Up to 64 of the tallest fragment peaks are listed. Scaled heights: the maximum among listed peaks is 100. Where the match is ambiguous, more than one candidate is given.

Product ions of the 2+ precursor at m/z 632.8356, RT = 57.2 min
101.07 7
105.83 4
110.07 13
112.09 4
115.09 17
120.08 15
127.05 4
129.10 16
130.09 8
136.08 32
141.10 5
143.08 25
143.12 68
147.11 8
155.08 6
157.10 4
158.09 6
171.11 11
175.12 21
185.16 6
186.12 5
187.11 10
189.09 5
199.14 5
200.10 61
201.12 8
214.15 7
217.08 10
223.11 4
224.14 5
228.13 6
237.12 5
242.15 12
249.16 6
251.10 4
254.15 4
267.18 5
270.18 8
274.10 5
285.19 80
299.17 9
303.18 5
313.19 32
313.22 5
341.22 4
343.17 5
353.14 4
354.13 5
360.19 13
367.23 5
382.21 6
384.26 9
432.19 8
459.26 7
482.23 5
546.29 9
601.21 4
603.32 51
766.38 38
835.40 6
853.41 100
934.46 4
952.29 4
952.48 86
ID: AAGIVSYGSVGGAR
How sure: 99%
Modifications: none | Calculated monoisotopic mass: 1263.6571 Da | Share of listed intensity explained: 77% | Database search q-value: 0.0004 | Neutral mass: 1263.657 Da
Labelled peaks:
175.12,y1+
303.18,y3+
360.19,y4+
459.26,y5+
546.29,y6+
603.32,y7+
766.38,y8+
853.41,y9+
952.48,y10+
143.08,b2+
200.10,b3+
313.19,b4+
158.09,y1-NH3+
835.40,y9-H2O+
934.46,y10-H2O+
115.09,a2+
285.19,a4+
129.10,int. VG-CO
143.12,int. GI-CO
157.10,int. VG
171.11,int. GI
187.11,int. VS
223.11,int. SY-CO
242.15,int. AGI
251.10,int. SY
270.18,int. GIV
341.22,int. AGIV
112.09,immonium R-NH3
136.08,immonium Y

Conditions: Enzyme: trypsin. Fragmentation was carried out by HCD, with Q Exactive as the instrument.